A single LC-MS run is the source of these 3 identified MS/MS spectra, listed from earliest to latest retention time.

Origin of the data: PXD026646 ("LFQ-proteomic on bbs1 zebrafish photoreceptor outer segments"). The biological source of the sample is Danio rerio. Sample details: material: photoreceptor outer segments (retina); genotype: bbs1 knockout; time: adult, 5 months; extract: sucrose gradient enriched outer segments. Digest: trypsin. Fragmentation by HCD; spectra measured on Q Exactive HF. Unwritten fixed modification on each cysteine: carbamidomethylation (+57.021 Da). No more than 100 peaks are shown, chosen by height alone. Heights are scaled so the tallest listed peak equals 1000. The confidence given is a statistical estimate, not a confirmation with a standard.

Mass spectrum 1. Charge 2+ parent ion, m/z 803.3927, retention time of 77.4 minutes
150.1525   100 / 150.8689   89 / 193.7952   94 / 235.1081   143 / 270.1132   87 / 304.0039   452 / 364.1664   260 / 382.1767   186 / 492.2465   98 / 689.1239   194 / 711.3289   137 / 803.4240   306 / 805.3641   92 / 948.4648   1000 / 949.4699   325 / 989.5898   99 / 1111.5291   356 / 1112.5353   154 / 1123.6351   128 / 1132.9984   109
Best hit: FSFLYPTDSSQSVK
Reliability: 90%
Next best: none found
Fragment annotation:
235.11: b2
364.17: b3-H2O
382.18: b3
948.46: y9
949.47: y9 isotope
1111.53: y10
1112.54: y10 isotope

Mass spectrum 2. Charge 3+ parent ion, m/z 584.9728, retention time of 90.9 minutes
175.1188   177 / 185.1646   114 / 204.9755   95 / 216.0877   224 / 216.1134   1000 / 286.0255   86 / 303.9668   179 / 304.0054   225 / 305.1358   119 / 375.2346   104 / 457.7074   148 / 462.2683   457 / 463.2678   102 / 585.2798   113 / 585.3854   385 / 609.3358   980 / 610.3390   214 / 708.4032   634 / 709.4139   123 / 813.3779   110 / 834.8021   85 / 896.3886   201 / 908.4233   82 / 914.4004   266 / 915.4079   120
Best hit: TPSSLEDTTIVFSSLR
Reliability: 90%
Next best: none found
Fragment annotation:
175.12: y1
375.23: y3
462.27: y4
463.27: y4 isotope
609.34: y5
610.34: y5 isotope
708.40: y6

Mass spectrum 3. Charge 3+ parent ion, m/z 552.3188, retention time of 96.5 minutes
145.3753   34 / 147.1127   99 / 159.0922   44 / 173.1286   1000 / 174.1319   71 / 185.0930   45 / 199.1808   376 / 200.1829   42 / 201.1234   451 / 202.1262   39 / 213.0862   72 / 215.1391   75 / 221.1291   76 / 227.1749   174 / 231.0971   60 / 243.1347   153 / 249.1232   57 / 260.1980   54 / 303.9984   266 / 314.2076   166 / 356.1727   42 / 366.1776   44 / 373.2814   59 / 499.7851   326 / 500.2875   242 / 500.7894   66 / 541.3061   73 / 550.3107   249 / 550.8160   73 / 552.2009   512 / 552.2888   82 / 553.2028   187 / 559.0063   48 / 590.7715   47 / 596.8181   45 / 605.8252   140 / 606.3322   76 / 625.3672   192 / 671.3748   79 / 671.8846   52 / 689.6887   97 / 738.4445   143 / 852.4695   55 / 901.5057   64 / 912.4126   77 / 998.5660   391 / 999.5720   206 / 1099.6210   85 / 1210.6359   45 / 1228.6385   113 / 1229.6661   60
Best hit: SLLIETPYIHDILK
Reliability: 99%
Next best: none found
Fragment annotation:
147.11: y1
173.13: a2
174.13: a2 isotope
199.18: int LL-CO
200.18: int LL-CO isotope
201.12: b2
202.13: b2 isotope
213.09: int ET-H2O
215.14: int IE-CO
227.17: int LL
231.10: int ET
243.13: int IE
260.20: y2
314.21: b3
366.18: int IHD
373.28: y3
499.79: y8++
500.29: y8++ isotope
500.79: y8++ 2nd isotope
541.31: y9-H2O++
550.31: y9++
550.82: y9++ isotope
605.83: y10-H2O++
606.33: y10-H2O++ isotope
625.37: y5
671.37: y11++
738.44: y6
901.51: y7
998.57: y8
999.57: y8 isotope
1099.62: y9
1210.64: y10-H2O